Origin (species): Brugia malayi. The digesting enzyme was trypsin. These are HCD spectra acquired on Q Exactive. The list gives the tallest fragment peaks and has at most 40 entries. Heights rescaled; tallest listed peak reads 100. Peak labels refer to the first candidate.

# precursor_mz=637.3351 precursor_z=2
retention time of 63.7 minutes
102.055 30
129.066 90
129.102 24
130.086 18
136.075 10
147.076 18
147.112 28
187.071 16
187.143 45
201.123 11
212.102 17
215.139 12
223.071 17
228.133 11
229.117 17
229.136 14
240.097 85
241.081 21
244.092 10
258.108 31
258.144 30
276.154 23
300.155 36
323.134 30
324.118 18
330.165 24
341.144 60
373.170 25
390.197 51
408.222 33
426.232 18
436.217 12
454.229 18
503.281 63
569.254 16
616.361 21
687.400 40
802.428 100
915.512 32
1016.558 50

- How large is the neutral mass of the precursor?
  A neutral mass of 1272.656 Da follows from (m/z − 1.00728) × 2.

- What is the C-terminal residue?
  Lysine (K)

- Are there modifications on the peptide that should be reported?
  None to report.

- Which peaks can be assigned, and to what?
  {"y1": 147.112, "y2": 276.154, "y3": 390.197, "y4": 503.281, "y5": 616.361, "y6": 687.400, "y7": 802.428, "y8": 915.512, "y9": 1016.558, "b2": 258.108, "y1-H2O": 129.102, "y1-NH3": 130.086, "y2-H2O": 258.144, "y3-NH3": 373.170, "b2-H2O": 240.097, "b2-NH3": 241.081, "b3-H2O": 341.144, "b4-H2O": 454.229, "b5-H2O": 569.254, "a1": 102.055, "int DA": 187.071, "int TI-CO": 187.143, "int ID-CO": 201.123, "int TI": 215.139, "int IN": 228.133, "int ID": 229.117, "int NE": 244.092, "int IDA": 300.155, "int TID": 330.165}

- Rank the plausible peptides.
  EQTIDAIINEK
Match confidence: 99%

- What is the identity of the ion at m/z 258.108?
  It is b2 at m/z 258.108: the first 2 residues (EQ), charge 1+.

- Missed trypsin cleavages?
  It has none.

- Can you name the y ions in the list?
  y1, y2, y3, y4, y5, y6, y7, y8 and y9.